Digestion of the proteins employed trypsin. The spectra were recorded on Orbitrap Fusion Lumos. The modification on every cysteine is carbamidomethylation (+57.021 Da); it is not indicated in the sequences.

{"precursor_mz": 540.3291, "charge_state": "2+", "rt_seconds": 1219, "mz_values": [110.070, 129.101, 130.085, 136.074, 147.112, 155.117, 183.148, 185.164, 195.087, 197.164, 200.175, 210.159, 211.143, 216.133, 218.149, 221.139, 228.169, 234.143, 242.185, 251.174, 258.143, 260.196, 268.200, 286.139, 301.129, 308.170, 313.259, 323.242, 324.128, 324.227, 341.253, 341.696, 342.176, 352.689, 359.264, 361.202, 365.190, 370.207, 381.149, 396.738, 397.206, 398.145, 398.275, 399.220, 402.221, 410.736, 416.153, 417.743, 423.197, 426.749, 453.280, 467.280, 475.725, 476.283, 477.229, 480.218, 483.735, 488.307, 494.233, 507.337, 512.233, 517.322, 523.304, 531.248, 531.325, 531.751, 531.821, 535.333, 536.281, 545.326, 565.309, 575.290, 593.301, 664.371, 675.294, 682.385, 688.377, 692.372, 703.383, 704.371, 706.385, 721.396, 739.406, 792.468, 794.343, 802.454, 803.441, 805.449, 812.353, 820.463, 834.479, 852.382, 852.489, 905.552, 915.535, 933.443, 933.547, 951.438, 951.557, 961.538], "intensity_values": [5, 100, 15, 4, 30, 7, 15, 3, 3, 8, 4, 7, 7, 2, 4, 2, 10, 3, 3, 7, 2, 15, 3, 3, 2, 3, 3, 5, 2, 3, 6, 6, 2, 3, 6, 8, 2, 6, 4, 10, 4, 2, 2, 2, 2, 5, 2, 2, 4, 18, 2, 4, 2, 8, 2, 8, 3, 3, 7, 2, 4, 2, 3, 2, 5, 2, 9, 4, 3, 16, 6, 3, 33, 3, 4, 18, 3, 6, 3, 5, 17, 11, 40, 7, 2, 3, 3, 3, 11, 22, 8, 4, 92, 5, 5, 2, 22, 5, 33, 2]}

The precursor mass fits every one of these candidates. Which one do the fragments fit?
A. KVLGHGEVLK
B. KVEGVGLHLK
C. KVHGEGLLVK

A: KVLGHGEVLK. Ion matches (b and y): 23 for A, 11 for B and 13 for C.

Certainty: high, 99%
Labelled peaks: [(129.101, "y1-18"), (852.489, "y8"), (739.406, "y7"), (951.557, "y9"), (147.112, "y1"), (820.463, "b8"), (933.547, "b9"), (682.385, "y6"), (426.749, "y8^2"), (545.326, "y5"), (260.196, "y2"), (130.085, "y1-17"), (721.396, "b7"), (228.169, "b2"), (531.821, "precursor-17^2"), (834.479, "y8-18"), (361.202, "b7^2"), (476.283, "y9^2"), (792.468, "a8"), (210.159, "b2-18"), (211.143, "b2-17"), (341.253, "b3"), (341.696, "y6^2"), (359.264, "y3"), (370.207, "y7^2"), (110.070, "H immonium"), (410.736, "b8^2"), (905.552, "a9"), (704.371, "b7-17"), (915.535, "b9-18"), (323.242, "b3-18"), (531.325, "precursor-18^2"), (200.175, "a2"), (467.280, "b9^2"), (535.333, "b5"), (381.149, "internal GHGE"), (423.197, "internal HGEV"), (313.259, "a3"), (242.185, "y2-18"), (703.383, "b7-18"), (286.139, "internal GEV"), (803.441, "b8-17"), (488.307, "y4"), (352.689, "b7-17^2"), (308.170, "internal LGH"), (802.454, "b8-18"), (664.371, "y6-18"), (324.227, "b3-17"), (195.087, "internal GH"), (417.743, "y8-18^2"), (507.337, "a5"), (365.190, "internal LGHG"), (402.221, "b8-17^2"), (517.322, "b5-18"), (324.128, "internal HGE"), (399.220, "internal GEVL"), (398.275, "b4")]